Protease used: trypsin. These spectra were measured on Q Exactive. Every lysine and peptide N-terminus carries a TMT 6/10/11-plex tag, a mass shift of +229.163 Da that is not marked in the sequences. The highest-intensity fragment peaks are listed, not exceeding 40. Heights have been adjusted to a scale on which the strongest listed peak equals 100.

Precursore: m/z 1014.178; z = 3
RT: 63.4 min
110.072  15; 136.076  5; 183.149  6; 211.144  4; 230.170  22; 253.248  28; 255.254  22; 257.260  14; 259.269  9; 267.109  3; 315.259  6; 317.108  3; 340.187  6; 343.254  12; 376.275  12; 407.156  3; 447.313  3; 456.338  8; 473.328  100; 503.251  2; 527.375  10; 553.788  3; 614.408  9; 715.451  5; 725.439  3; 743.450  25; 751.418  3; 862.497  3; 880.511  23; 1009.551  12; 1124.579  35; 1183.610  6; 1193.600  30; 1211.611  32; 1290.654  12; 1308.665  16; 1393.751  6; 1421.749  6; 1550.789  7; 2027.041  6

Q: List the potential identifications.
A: {"IIASEHEDSPLEYNEYAVYDPK": "99%"}

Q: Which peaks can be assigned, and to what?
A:
  376.275 y1 +K
  473.328 y2 +P
  751.418 y4 +YD
  343.254 b1 +I
  456.338 b2 +I
  527.375 b3 +A
  614.408 b4 +S
  743.450 b5 +E
  880.511 b6 +H
  1009.551 b7 +E
  1124.579 b8 +D
  1211.611 b9 +S
  1308.665 b10 +P
  1421.749 b11 +L
  1550.789 b12 +E
  725.439 b5-H2O
  862.497 b6-H2O
  553.788 b8-H2O++
  1193.600 b9-H2O
  1290.654 b10-H2O
  315.259 a1
  715.451 a5
  1183.610 a9
  1393.751 a11
  183.149 internal-PL-CO
  211.144 internal-PL
  267.109 internal-EH
  340.187 internal-PLE
  407.156 internal-EYN
  503.251 internal-PLEY
  110.072 Imm-H
  136.076 Imm-Y
  230.170 intact tag

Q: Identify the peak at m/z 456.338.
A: That peak, m/z 456.338, is b2: the first 2 residues (II), charge 1+.

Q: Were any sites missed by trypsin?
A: No, none.

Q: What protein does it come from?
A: Poly [ADP-ribose] polymerase (KIW84_074439, A0A9D4VTX5, Pisum sativum), residues 769 to 790.